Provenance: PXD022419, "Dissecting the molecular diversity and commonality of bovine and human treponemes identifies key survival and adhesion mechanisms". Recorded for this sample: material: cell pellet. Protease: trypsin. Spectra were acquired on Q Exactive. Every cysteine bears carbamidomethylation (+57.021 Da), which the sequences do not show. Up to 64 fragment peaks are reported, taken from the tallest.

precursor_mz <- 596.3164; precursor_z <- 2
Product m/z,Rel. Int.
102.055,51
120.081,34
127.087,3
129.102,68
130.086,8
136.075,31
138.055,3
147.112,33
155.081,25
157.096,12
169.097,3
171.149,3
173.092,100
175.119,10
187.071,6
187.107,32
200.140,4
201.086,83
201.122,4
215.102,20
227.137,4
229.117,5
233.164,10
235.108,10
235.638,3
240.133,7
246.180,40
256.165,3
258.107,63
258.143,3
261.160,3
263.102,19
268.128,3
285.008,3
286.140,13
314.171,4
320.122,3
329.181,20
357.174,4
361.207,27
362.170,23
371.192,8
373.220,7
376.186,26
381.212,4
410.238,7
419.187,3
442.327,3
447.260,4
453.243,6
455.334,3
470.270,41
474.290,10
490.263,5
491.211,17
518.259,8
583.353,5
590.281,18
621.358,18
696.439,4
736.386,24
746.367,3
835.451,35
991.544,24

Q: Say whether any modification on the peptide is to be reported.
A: No reportable modification.

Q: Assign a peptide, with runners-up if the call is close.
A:
1) AEGVVDFIDVK, 99%

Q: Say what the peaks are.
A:
| m/z | ion |
|---|---|
| 173.09 | a_2 |
| 201.09 | b_2 |
| 129.10 | y_1-H2O |
| 258.11 | b_3 |
| 102.06 | imm E |
| 246.18 | y_2 |
| 835.45 | y_7 |
| 120.08 | imm F |
| 147.11 | y_1 |
| 187.11 | internal-VD-CO |
| 361.21 | y_3 |
| 376.19 | internal-DFI |
| 736.39 | y_6 |
| 991.54 | y_9 |
| 362.17 | internal-VDF |
| 329.18 | a_4 |
| 215.10 | internal-VD |
| 263.10 | internal-DF |
| 621.36 | y_5 |
| 491.21 | internal-DFID |
| 286.14 | internal-EGV |
| 157.10 | internal-GV |
| 235.11 | internal-DF-CO |
| 474.29 | y_4 |
| 233.16 | internal-FI-CO |
| 371.19 | internal-GVVD |
| 130.09 | y_1-NH3 |
| 187.07 | internal-EG |
| 229.12 | internal-ID |
| 314.17 | internal-VVD |
| 201.12 | internal-ID-CO |
| 357.17 | b_4 |
| 268.13 | internal-EGV-H2O |
| 261.16 | internal-FI |
| 256.17 | internal-GVV |